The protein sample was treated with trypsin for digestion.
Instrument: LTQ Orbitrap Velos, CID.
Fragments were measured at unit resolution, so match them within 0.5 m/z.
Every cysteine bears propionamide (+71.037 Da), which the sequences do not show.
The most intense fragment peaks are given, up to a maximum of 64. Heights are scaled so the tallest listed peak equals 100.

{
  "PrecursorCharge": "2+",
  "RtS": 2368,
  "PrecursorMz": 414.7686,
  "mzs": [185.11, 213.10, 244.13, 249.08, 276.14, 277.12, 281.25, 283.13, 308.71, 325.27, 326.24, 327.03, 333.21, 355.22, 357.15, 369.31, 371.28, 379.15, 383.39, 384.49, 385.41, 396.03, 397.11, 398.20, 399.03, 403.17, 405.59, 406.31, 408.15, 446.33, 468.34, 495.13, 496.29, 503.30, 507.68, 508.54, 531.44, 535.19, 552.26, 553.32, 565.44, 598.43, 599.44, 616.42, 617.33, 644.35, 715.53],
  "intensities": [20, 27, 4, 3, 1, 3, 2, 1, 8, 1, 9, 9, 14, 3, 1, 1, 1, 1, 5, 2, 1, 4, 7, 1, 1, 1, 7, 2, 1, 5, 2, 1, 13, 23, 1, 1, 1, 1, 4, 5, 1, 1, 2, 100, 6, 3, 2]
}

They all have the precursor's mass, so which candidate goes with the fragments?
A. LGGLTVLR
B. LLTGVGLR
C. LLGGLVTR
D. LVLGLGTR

LVLGLGTR, listed as D. Matched b and y ion counts: 1 for A, 2 for B, 3 for C and 12 for D.

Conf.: near certain
Interpreted peaks:
185.11  a2
213.10  b2
308.71  y6++
326.24  b3
333.21  y3
355.22  a4
383.39  b4
446.33  y4
468.34  a5
496.29  b5
503.30  y5
553.32  b6
616.42  y6
617.33  y6 13C
715.53  y7